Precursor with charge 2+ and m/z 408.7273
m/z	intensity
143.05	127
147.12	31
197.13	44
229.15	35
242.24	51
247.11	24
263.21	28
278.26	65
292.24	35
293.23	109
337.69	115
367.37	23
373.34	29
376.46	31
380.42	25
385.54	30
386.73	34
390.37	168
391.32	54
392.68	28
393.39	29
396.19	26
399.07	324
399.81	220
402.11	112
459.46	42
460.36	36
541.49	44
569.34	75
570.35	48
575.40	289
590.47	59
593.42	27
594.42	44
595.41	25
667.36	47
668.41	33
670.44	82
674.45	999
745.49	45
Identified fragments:
| m/z | ion |
|---|---|
| 147.12 | y1 +K |
| 575.40 | y5 |
| 674.45 | y6 +V |
| 337.69 | y6^2 |
| 745.49 | y7 +A |
| 373.34 | y7^2 |
| 143.05 | b2 +AA |
| 670.44 | b7 |
| 399.81 | p-18^2 |
Leading candidate: AAVDEAIK
Match confidence: confident
Modified residues: none
Elemental formula: C35H61N9O13
Calculated mass: 815.4389 Da
Explained intensity: 52%
Bonds covered: 4 of 7
Source protein: Amidohydrolase (CD630_16120, Q186G7)
Residues: 201-208
Organism: Clostridioides difficile
Residues the ladder does not order: D4-I7

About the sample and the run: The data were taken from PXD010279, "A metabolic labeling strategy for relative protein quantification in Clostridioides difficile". Sample from Clostridioides difficile 630. The sample: strain: 630Δerm; material: cells; extract: cytosolic protein fraction; medium: brain heart infusion (BHI) complex medium; time: late exponential phase; internal standard: 15N-labelled cells grown on 15N-CDCM. Digested with trypsin. The instrument was LTQ Orbitrap Velos, and the fragmentation method was CID. Fragments were measured at unit resolution, so match them within 0.5 m/z.